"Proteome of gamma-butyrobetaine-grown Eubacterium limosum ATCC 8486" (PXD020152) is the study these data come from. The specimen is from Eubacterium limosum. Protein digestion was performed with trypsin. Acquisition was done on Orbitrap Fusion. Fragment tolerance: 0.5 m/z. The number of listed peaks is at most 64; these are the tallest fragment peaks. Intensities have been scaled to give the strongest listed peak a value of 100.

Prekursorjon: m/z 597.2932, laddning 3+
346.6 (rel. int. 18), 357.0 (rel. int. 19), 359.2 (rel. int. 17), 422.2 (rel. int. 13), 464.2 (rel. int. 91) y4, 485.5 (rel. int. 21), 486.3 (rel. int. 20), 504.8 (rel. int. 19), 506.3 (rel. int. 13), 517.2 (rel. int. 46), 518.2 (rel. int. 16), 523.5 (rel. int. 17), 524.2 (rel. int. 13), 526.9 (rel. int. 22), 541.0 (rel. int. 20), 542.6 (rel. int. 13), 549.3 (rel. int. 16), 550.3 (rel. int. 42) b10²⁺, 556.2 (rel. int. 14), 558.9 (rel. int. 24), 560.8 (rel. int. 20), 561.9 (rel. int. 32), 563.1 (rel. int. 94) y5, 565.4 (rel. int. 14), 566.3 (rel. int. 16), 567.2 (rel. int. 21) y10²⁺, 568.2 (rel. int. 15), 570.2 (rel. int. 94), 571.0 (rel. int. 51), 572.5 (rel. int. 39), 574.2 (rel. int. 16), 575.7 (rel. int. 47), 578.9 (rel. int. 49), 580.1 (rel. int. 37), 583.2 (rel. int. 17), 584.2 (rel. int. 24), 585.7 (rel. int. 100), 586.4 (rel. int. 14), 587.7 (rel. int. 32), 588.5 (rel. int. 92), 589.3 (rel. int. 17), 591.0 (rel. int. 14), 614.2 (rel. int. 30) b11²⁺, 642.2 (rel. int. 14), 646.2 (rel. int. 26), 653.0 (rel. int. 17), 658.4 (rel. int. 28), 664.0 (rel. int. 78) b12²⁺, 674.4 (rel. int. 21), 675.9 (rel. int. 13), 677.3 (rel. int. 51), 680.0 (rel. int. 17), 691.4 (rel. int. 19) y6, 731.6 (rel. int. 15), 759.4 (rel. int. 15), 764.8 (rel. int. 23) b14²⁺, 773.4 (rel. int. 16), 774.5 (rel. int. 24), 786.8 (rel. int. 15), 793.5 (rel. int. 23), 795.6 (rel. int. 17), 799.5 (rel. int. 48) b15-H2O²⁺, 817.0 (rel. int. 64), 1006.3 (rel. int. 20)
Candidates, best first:
1. M(+15.99)APVLEEALEQVDSSR, strong, 90%
Mods: oxidation on M1
Calculated mass: 1788.8564 Da
Error: +0.8 ppm
Neutral mass: 1788.858 Da